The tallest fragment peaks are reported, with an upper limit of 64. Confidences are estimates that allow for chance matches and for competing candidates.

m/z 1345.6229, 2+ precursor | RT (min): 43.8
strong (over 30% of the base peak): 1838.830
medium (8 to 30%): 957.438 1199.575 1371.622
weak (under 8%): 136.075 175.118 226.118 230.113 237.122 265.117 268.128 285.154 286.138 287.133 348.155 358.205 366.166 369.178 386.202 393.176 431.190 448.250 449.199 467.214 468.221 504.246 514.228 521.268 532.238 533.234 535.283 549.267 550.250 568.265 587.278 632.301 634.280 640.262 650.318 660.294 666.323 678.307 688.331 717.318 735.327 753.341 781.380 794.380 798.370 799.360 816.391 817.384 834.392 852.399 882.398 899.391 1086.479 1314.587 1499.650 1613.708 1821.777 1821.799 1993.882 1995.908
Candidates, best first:
- TTTYTQGVPQNQGDLEYQMSTTAR, secure, 99%
Modifications: none | Precursor mass error: +0.8 ppm | Share of listed intensity explained: 79% | Backbone bonds with an ion: 16 of 23 | Observed mass: 2689.231 Da
Peaks accounted for:
1838.830,y16
1199.575,y10
957.438,y8
1371.622,y12
735.327,b7-H2O
834.392,b8-H2O
753.341,b7
286.138,b3-H2O
1613.708,y14
535.283,y5
666.323,y6
1821.799,y16-NH3
1086.479,y9
794.380,y7
230.113,internal TQ
175.118,y1
348.155,internal TTY-H2O
468.221,internal PQNQ
640.262,internal PQNQGD
550.250,b5-H2O
449.199,b4-H2O
265.117,internal TY
852.399,b8
226.118,internal PQ
1499.650,y13
287.133,internal TQG
136.075,immonium Y
386.202,internal TQGV
1314.587,y11
798.370,y14-H2O 2+
467.214,b4
678.307,b6-H2O
366.166,internal TTY
568.265,b5
448.250,y4
285.154,internal QGV
237.122,internal TY-CO
393.176,internal YTQ

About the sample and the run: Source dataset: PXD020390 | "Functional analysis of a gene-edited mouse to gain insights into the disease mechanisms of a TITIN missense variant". Source species: Mus musculus. The sample: material: heart. Proteolytic enzyme: trypsin. Instrument = Q Exactive.